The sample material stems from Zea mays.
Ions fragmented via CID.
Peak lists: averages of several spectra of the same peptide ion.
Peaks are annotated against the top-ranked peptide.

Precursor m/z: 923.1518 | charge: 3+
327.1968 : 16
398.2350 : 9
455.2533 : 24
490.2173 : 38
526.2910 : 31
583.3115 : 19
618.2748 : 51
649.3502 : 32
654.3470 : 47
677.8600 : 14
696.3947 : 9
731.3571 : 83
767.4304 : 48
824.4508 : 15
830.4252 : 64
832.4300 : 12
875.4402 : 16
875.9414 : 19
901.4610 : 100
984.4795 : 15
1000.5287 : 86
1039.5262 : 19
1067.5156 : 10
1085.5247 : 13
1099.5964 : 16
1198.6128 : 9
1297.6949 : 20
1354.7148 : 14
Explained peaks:
327.20,b(4)
398.24,int. VIQG
455.25,b(5)
490.22,y(4)
526.29,b(6)
583.31,b(7)
618.27,y(5)
649.35,y(12)(2+)
654.35,b(8)
677.86,y(13)(2+)
731.36,y(6)
767.43,b(9)
824.45,b(10)
830.43,y(7)
901.46,y(8)
984.48,b(11)
1000.53,y(9)
1067.52,b(12)-H2O
1085.52,b(12)
1099.60,y(10)
1198.61,b(13)
1297.69,y(12)
1354.71,y(13)
Best hit: AAALQAGALGC[+57.0215]TISGAGPTVVAVIQGEER 99%
Modifications: carbamidomethylation on C11
Chemical formula: C117H199N35O40S
Intensity explained: 91%
Residues the ladder does not order: A1-L4, S14-A16, P18-T19, G26-R29